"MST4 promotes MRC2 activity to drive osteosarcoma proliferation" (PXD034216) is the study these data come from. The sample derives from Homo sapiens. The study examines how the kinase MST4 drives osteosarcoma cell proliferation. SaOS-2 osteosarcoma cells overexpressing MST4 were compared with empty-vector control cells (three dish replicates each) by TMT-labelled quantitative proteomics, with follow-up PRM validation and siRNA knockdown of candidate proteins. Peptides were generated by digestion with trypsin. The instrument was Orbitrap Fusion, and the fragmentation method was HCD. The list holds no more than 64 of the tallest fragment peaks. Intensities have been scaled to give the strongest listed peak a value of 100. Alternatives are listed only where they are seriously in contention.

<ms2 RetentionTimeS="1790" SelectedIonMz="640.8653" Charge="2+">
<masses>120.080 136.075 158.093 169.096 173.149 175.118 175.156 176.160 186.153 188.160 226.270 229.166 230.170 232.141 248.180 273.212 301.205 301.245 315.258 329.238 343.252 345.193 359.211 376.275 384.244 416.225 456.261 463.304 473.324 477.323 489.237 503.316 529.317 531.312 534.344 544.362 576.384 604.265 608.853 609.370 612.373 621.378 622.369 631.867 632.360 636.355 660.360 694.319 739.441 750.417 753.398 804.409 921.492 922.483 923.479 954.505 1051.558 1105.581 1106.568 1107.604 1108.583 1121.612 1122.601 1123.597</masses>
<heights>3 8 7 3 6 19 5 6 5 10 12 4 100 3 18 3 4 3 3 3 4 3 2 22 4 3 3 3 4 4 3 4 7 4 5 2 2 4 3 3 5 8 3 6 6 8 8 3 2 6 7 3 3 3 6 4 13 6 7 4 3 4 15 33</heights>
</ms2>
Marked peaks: 376.275 y1 +K(+229.16), 477.323 y2 +T, 534.344 y3 +G, 621.378 y4 +S, 750.417 y5 +E, 954.505 y7 +GF, 384.244 b2 +(+229.16)-PG, 531.312 b3 +F, 660.360 b4 +E, 804.409 b6 +SG, 503.316 a3, 632.360 a4, 120.080 imm F, 230.170 tag ion
Best match: (+229.16)-PGFESGTK(+229.16), probability 0.99
Modified residues: a TMT 6/10/11-plex tag on the N-terminus and a TMT 6/10/11-plex tag on K8
Formula: C52[13C]8H95N11[15N]2O17
Calculated mass: 1279.7178 Da
Cleavages seen: 7 of 7
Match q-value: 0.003
Order not shown by the fragments: none